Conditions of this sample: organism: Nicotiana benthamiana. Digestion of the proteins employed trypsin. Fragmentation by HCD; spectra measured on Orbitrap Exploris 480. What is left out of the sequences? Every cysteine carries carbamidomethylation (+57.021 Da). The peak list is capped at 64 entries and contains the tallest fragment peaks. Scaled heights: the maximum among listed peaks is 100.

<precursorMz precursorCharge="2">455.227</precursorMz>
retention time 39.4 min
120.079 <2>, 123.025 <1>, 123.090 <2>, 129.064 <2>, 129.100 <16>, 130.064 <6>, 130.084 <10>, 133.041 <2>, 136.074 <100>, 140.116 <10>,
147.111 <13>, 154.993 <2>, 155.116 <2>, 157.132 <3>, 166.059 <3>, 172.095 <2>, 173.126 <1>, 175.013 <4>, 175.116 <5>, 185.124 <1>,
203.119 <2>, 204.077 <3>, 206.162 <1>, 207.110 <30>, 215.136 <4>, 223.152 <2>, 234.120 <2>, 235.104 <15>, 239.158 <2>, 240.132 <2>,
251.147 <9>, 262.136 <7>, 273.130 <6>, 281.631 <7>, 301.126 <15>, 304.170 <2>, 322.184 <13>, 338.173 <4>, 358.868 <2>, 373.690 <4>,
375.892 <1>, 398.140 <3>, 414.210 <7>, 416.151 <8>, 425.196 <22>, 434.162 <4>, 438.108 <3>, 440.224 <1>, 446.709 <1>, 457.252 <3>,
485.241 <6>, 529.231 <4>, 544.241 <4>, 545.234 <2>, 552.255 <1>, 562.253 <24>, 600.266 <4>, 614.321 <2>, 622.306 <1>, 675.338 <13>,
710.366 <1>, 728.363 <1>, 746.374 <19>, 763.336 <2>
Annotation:
147.111 → y1 +K
262.136 → y2 +D
425.196 → y3 +Y
562.253 → y4 +H
281.631 → y4²⁺
675.338 → y5 +I
338.173 → y5²⁺
746.374 → y6 +A
373.690 → y6²⁺
235.104 → b2 +YA
485.241 → b4 +IH
763.336 → b6 +YD
129.100 → y1-H2O
130.084 → y1-NH3
544.241 → y4-H2O
545.234 → y4-NH3
728.363 → y6-H2O
234.120 → b4-H2O²⁺
207.110 → a2
457.252 → a4
446.709 → prec-NH3²⁺
223.152 → int. IH-CO
251.147 → int. IH
273.130 → int. HY-CO
301.126 → int. HY
322.184 → int. AIH
414.210 → int. IHY
416.151 → int. HYD
529.231 → int. IHYD
136.074 → immonium Y
Peptide: YAIHYDK
Posterior probability: 99%
Mods: none | Monoisotopic mass: 908.4392 Da | Matched intensity: 81% | Measured neutral mass: 908.439 Da